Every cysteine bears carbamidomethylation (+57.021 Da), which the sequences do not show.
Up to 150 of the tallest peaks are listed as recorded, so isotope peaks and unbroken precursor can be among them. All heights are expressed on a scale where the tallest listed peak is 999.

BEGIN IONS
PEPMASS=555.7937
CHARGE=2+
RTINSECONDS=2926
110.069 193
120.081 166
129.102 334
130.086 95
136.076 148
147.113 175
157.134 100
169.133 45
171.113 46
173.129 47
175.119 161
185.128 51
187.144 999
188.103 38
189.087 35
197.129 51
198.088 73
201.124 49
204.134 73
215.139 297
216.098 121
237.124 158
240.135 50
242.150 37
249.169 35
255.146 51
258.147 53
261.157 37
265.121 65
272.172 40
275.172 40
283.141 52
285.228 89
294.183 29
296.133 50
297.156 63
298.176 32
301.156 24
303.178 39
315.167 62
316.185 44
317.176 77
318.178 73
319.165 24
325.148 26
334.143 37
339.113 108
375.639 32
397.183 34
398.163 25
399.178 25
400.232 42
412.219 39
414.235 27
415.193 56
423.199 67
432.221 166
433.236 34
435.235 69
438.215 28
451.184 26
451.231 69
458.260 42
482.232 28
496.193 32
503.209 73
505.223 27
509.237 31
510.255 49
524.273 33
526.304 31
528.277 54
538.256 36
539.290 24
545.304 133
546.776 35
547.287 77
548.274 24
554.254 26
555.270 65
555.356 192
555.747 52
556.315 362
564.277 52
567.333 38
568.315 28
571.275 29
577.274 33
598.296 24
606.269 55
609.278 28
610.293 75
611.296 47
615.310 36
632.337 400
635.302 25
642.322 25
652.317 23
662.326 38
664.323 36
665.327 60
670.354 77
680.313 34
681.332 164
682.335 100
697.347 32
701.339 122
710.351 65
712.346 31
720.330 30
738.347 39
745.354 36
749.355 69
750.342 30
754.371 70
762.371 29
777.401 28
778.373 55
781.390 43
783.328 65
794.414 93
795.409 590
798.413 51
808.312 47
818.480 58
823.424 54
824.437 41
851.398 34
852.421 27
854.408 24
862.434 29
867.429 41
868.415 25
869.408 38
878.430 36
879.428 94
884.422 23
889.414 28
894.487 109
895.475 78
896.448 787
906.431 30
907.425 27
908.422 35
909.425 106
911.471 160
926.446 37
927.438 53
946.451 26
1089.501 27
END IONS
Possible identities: {"TLTYSINGNK": 0.99}
PTMs: none; Elemental formula: C48H79N13O17; Error: +1.0 ppm; Matched intensity: 38%; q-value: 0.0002
Fragment annotation:
* 129.102 = y1-H2O+
* 130.086 = y1-NH3+
* 136.076 = imm(Y)
* 147.113 = y1+
* 173.129 = int SI-CO
* 187.144 = a2+
* 197.129 = b2-H2O+
* 201.124 = int SI
* 215.139 = b2+
* 237.124 = int TY-CO
* 261.157 = y2+
* 265.121 = int TY
* 297.156 = int SIN-H2O
* 298.176 = b3-H2O+
* 315.167 = int SIN
* 316.185 = b3+
* 415.193 = y4-NH3+
* 432.221 = y4+
* 528.277 = y5-NH3+
* 545.304 = y5+
* 548.274 = b5-H2O+
* 615.310 = y6-NH3+
* 632.337 = y6+
* 778.373 = y7-NH3+
* 878.430 = y8-H2O+
* 879.428 = y8-NH3+
* 896.448 = y8+

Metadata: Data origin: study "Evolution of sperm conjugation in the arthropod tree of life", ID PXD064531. Sample details: organism: Cuerna striata; material: spermatostyles (pooled from several males); extract: SDS-PAGE gel slice, in-gel tryptic digest; fraction: gel slice 2. The proteins were cleaved with trypsin. Spectra were acquired on Orbitrap Fusion Lumos.